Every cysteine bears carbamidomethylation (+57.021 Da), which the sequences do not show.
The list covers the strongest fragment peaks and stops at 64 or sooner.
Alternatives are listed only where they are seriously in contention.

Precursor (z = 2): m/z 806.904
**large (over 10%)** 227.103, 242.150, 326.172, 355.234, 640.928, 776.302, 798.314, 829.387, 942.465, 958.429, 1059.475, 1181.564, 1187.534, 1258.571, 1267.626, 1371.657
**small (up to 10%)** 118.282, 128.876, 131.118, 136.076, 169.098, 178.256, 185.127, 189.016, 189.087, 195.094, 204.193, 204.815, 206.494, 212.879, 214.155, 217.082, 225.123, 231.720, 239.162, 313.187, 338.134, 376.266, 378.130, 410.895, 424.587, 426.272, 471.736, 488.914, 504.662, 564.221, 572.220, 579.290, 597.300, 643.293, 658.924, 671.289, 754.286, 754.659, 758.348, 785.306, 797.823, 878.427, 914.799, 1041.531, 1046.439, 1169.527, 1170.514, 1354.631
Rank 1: LQLAQTEACQDVAR[+10.0083] - 99%
Modifications: a heavy SILAC label on R14
Elemental formula: C59[13C]6H111N17[15N]4O24S
Bond coverage: 9 of 13
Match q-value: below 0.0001
Protein: Consortin (CNST, Q6PJW8)
Location: 400-413
Species: Homo sapiens
Neutral mass: 1611.793 Da
Order not shown by the fragments: L1-Q2, C9-D11, V12-A13
Matched peaks: 1059.48 y9 | 1371.66 y12 | 1258.57 b11 | 242.15 b2 | 1187.53 y10 | 355.23 b3 | 958.43 y8 | 829.39 y7 | 313.19 internal QLA | 426.27 b4 | 758.35 y6 | 1170.51 y10-NH3 | 1169.53 y10-H2O | 185.13 y1 | 225.12 b2-NH3 | 1354.63 y12-NH3 | 214.16 a2

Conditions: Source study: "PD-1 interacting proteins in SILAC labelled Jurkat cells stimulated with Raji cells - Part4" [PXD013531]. The material is from Homo sapiens. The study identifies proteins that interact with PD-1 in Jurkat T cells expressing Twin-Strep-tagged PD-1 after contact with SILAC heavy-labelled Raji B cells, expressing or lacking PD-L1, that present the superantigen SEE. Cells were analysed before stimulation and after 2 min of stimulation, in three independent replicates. Conditions of this sample: strain: Jurkat T cells with heavy-labelled Raji B cells; material: PD-1-OST affinity-purified complexes from cell lysate; extract: Strep-Tactin affinity purification. Proteins were subjected to digestion with trypsin. Run on Orbitrap Fusion Lumos. Fragment peaks have been charge-reduced to 1+ wherever their charge could be determined.